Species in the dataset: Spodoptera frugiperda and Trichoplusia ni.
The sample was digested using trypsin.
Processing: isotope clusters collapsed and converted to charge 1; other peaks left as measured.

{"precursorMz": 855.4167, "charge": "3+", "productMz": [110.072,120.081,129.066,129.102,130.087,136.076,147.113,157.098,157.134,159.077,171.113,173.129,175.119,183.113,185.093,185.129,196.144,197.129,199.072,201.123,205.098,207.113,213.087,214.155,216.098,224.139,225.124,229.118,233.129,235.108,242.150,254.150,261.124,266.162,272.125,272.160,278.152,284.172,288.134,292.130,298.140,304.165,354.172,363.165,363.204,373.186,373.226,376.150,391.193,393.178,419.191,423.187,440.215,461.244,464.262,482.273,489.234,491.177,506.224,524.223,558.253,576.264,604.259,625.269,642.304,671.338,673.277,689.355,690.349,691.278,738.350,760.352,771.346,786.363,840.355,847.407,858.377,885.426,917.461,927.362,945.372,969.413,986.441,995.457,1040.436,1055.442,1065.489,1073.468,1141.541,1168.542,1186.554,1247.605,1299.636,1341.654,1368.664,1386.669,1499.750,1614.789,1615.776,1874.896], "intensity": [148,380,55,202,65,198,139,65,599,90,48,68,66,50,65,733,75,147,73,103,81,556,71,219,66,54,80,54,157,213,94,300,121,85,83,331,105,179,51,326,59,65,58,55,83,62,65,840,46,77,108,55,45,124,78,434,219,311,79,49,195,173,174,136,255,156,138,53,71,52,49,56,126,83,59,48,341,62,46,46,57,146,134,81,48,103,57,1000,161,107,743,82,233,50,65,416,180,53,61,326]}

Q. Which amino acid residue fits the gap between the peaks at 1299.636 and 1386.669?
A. The gap is 87.033, which matches serine (S), residue mass 87.032.

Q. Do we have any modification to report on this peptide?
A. Yes. To be listed: carbamidomethylation on C19.

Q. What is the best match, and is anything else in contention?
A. {"LASFGVDPYDLSIISQSEC[+57.0215]PTHK": 0.99}

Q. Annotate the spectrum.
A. H immonium at 110.072, F immonium at 120.081, y1-H2O at 129.102, y1-NH3 at 130.087, Y immonium at 136.076, y1 at 147.113, internal-GV at 157.098, a2 at 157.134, internal-AS at 159.077, internal-LS-CO at 173.129, internal-LS-H2O at 183.113, internal-DP-CO at 185.093, b2 at 185.129, internal-LS at 201.123, internal-FG at 205.098, internal-SF-CO at 207.113, internal-DP at 213.087, internal-SQ at 216.098, internal-DL at 229.118, y4-NH3^2+ at 233.129, internal-SF at 235.108, b3-H2O at 254.150, internal-PY at 261.124, y2-H2O at 266.162, internal-GVD at 272.125, b3 at 272.160, y2 at 284.172, internal-SFG at 292.130, internal-FGV at 304.165, internal-ASFG at 363.165, internal-DPY at 376.150, internal-FGVD at 419.191, y4-H2O at 464.262, y4 at 482.273, internal-PYDL at 489.234, internal-DPYD at 491.177, internal-PYDLS at 576.264, y5 at 642.304, internal-PYDLSI at 689.355, b7 at 690.349, y6 at 771.346, y7 at 858.377, y8-NH3 at 969.413, y8 at 986.441, y17^2+ at 995.457, b10 at 1065.489, y9 at 1073.468, y10-H2O at 1168.542, y10 at 1186.554, b12-H2O at 1247.605, y11 at 1299.636, y12-H2O at 1368.664, y12 at 1386.669, y13 at 1499.750, y14 at 1614.789, y16 at 1874.896

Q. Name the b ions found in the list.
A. b2, b3, b7 and b10.

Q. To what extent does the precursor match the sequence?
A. Theoretical m/z = 855.4161, thus error = +0.7 ppm.

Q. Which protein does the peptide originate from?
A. SFRICE_010676 (SFRICE_010676, A0A2H1VNR8, Spodoptera frugiperda), residues 170 to 192 (not unique: other genes encoding it, 1).

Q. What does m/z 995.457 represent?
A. mz=995.457; ion=y17^2+; description=the last 17 residues (DPYDLSIISQSECPTHK), charge 2+